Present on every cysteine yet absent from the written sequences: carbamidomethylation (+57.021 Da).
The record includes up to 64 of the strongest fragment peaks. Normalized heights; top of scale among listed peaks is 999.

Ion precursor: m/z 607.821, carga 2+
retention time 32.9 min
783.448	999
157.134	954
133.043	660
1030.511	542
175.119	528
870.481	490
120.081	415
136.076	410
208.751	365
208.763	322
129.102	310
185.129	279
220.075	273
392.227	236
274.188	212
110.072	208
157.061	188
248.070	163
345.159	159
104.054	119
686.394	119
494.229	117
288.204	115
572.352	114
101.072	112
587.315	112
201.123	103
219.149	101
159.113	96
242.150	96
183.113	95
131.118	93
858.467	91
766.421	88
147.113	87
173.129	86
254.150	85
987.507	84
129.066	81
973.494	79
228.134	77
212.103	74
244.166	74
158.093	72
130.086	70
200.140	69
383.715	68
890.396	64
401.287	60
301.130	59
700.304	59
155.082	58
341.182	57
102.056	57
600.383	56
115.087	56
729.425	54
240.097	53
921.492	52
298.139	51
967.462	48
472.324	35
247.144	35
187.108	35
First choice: AICSPNGNLLR (confident)
Modified residues: only the fixed ones
Elemental formula: C50H87N17O16S
Share of listed intensity explained: 55%
Bonds covered: 9 of 10
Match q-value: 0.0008
Order taken from the database: A1-I2
Ions assigned: y7 = 783.448; a2 = 157.134; C(cam) immonium = 133.043; y9 = 1030.511; y1 = 175.119; y8 = 870.481; b2 = 185.129; CS-CO internal = 220.075; y7 2+ = 392.227; CS internal = 248.070; b3 = 345.159; y6 = 686.394; y2 = 288.204; y5 = 572.352; y7-NH3 = 766.421; NL internal = 228.134; PN internal = 212.103; y1-NH3 = 158.093; NL-CO internal = 200.140; y7-NH3 2+ = 383.715; y3 = 401.287; b7 = 700.304

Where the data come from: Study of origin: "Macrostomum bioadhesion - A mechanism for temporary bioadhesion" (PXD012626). The sample is from Macrostomum lignano. Conditions of this sample: strain: DV1; material: tail tissue; extract: deglycosylated. Digestion was done with trypsin. Peptides were fragmented with HCD and the spectra were recorded on Q Exactive.